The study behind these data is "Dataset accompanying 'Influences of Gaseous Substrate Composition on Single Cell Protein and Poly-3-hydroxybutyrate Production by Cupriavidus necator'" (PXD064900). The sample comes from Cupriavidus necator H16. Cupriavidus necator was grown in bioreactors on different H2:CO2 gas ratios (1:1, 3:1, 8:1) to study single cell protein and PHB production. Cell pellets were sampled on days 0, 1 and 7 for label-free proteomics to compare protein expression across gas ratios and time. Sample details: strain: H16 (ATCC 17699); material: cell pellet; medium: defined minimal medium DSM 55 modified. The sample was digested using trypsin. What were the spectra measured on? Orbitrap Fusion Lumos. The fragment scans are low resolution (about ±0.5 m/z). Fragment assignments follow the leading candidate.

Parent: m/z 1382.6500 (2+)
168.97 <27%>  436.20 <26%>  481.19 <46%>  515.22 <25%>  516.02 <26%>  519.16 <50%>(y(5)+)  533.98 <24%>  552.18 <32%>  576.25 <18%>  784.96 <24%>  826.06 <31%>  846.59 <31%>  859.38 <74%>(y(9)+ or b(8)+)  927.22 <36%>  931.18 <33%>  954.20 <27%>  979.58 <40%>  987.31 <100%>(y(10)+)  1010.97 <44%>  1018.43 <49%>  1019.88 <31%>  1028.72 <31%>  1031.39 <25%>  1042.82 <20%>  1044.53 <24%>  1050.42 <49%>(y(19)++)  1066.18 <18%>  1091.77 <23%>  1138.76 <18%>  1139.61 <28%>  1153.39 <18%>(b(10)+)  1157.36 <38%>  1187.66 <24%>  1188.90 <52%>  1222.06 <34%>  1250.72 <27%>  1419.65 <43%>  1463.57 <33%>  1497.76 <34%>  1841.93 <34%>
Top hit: STYIAEPPFFQDFSM[Oxidation]QPAATSASVR 0.90
Intensity explained: 21%; Bonds covered: 4 of 24; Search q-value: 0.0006; Taxon: Cupriavidus necator; Order not fixed by the main ion series: S1-E6, P7-F10, Q11-M15, Q16-T20, S21-R25